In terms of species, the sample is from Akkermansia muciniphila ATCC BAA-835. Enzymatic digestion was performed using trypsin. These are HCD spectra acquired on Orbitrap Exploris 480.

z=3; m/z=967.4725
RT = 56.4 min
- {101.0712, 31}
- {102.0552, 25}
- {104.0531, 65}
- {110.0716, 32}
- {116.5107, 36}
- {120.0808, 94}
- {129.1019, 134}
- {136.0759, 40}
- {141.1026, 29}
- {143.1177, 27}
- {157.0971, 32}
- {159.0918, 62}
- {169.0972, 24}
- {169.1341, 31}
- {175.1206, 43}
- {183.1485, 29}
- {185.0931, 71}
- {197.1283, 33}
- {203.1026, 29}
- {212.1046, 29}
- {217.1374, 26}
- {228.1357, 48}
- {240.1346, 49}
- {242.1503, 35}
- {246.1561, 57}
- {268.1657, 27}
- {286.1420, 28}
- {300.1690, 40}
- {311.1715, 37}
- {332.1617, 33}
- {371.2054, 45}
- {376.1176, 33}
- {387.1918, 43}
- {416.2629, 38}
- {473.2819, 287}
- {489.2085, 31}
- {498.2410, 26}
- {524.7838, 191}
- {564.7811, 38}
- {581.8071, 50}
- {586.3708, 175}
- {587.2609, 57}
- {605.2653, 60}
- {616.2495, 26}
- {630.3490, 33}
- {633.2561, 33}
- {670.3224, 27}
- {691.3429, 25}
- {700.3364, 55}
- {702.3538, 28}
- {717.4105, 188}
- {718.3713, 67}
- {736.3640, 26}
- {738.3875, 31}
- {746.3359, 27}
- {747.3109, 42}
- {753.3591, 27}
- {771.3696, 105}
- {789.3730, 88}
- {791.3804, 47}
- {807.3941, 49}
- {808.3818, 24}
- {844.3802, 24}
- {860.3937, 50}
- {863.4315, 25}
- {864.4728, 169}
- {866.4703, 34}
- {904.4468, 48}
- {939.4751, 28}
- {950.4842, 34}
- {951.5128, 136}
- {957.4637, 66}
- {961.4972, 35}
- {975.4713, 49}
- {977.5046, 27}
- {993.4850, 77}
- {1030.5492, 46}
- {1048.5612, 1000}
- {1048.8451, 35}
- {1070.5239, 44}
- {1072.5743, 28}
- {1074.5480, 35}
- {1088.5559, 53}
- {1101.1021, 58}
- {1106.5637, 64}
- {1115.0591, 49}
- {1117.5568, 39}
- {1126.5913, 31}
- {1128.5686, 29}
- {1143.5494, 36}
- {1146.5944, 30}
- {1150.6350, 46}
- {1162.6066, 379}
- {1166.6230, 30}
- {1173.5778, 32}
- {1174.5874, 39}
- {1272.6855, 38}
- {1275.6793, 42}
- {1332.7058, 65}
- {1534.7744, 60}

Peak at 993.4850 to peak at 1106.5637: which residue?
A residue mass of 113.0841, that of leucine or isoleucine (L/I), matches the observed gap of 113.0787.

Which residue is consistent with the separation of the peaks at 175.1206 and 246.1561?
A gap of 71.0355 fits alanine (A), residue mass 71.0371.

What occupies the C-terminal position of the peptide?
Arginine, R.

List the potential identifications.
TTTTSMLAWLMEDSGLNPSFMIGGIAR [0.99]

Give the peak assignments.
{"imm E": 102.0552, "imm M": 104.0531, "imm F": 120.0808, "imm W": 159.0918, "y1": 175.1206, "b2-H2O": 185.0931, "b2": 203.1026, "internal NP": 212.1046, "internal LN": 228.1357, "internal GIA": 242.1503, "y2": 246.1561, "b3-H2O": 286.1420, "internal WL": 300.1690, "internal PSF": 332.1617, "internal MED": 376.1176, "b4-H2O": 387.1918, "y4": 416.2629, "y5": 473.2819, "y10++": 524.7838, "y11++": 581.8071, "y6": 586.3708, "b6-H2O": 605.2653, "y7": 717.4105, "b7": 736.3640, "b8-H2O": 789.3730, "b8": 807.3941, "y8": 864.4728, "y9": 951.5128, "b9-H2O": 975.4713, "b9": 993.4850, "y10-H2O": 1030.5492, "y10": 1048.5612, "b10-H2O": 1088.5559, "b10": 1106.5637, "y11": 1162.6066, "y12": 1275.6793, "y13": 1332.7058, "y15": 1534.7744}

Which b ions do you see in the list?
b2, b7, b8, b9 and b10.

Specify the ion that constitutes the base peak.
The identity of the m/z 1048.5612 peak is y10: the last 10 residues (PSFMIGGIAR), charge 1+.

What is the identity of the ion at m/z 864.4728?
The signal at m/z 864.4728 is annotated y8: the last 8 residues (FMIGGIAR), charge 1+.

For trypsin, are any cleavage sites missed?
Missed cleavages: none.